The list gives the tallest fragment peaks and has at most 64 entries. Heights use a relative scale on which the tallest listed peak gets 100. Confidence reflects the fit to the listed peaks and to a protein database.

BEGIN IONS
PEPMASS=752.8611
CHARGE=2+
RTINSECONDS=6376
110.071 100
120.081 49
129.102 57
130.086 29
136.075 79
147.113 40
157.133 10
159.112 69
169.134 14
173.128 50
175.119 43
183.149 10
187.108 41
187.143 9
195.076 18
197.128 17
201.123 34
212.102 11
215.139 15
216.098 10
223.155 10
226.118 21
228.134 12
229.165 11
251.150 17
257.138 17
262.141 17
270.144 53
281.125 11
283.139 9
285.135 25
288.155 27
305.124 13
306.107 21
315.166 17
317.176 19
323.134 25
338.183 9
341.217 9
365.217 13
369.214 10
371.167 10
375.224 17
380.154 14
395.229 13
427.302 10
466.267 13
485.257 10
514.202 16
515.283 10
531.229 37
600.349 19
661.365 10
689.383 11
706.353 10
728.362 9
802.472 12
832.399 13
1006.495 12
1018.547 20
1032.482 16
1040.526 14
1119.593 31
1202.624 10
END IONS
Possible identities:
  NPQGYLTSIHFNN: very likely
Calculated monoisotopic mass: 1503.7106 Da
Matched intensity: 27%
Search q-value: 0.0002
Protein: UDP-glucose 4-epimerase (G4VEM1)
Location: 338-350
Residues the ladder does not order: N1-P2, Q3-L6, T7-I9, H10-N13
Ion assignments: y4 (531.229), y7 (832.399), b2 (212.102), y4-NH3 (514.202), b2-NH3 (195.076), b3-NH3 (323.134), b4-NH3 (380.154), int. PQG (283.139), int. SIH (338.183), immonium H (110.071), immonium F (120.081), immonium Y (136.075)
Likely co-fragmented peptide: SVTVTSELNTVIDK (2+), giving y1 (147.113), b2 (187.108), y2 (262.141), b3 (288.155), y3 (375.224), y6 (689.383), y7 (802.472), y9 (1018.547), y10 (1119.593)

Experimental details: The sample derives from Schistosoma mansoni. The sample was digested using trypsin.